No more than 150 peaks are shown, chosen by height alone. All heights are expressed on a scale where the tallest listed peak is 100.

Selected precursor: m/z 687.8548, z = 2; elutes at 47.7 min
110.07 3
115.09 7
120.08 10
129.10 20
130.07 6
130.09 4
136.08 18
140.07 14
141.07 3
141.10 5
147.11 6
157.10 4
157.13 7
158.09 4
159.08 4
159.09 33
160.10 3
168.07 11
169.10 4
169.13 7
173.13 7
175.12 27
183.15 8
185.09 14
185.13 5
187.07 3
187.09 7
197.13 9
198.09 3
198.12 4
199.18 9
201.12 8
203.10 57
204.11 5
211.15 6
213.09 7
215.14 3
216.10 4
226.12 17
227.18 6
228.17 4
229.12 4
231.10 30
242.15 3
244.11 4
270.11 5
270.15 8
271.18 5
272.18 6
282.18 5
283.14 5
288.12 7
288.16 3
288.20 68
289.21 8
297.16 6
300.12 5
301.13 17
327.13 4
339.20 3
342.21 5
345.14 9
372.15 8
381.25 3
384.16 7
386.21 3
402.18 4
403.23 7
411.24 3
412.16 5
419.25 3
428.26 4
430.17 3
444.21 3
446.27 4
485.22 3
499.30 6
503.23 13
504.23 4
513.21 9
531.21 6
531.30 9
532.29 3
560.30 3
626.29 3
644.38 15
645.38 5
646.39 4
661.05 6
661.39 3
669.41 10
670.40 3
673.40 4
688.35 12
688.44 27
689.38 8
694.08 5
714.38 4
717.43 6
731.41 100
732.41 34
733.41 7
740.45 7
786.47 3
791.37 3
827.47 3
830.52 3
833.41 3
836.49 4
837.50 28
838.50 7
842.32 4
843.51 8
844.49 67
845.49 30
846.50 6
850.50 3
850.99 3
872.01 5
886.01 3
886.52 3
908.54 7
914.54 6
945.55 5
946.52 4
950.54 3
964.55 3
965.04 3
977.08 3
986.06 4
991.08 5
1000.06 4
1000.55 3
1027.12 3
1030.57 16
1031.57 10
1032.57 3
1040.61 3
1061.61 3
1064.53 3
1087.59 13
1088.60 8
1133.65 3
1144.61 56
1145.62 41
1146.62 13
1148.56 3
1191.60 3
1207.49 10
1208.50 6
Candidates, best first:
1) TEGGWISLQDLR - 0.99
Chemical formula: C60H95N17O20
Theoretical neutral mass: 1373.6939 Da
Precursor error: +0.8 ppm
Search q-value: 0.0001
Protein match: DNA polymerase subunit gamma-1 (POLG, P54098)
Residues: 1015-1026
Observed mass: 1373.695 Da
Residues whose order the peaks leave open: T1-E2, S7-Q9
Peak labels: y6 at 731.41, y2 at 288.20, y7 at 844.49, a2 at 203.10, y10 at 1144.61, y10 iso1 at 1145.62, y6 iso1 at 732.41, W immonium at 159.09, y7 iso1 at 845.49, b2 at 231.10, y1 at 175.12, internal GGW at 301.13, y8 at 1030.57, y9 at 1087.59, y10 iso2 at 1146.62, y8 iso1 at 1031.57, b4 at 345.14, b5-18 at 513.21, internal IS at 201.12, y2 iso1 at 289.21, y9 iso1 at 1088.60, y6 iso2 at 733.41, internal IS-28 at 173.13, b2-18 at 213.09, y3 at 403.23, y7 iso2 at 846.50, b3-18 at 270.11, a2 iso1 at 204.11, y2-17 at 271.18, b4-18 at 327.13, internal EG-28 at 159.08, internal DL at 229.12, y1-17 at 158.09, internal GW at 244.11, y6-17 at 714.38, W immonium iso1 at 160.10, internal SLQD at 444.21, internal EG at 187.07, b6-18 at 626.29, internal LQ at 242.15, y7-17 at 827.47, internal EGGW at 430.17, y8 iso2 at 1032.57

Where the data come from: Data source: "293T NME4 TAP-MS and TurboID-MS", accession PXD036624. The analysed material came from Homo sapiens. Sample conditions: strain: HEK293T; material: cells; treatment: bait: NME4. The digest was prepared with trypsin. Instrument: Q Exactive HF; fragmentation: HCD.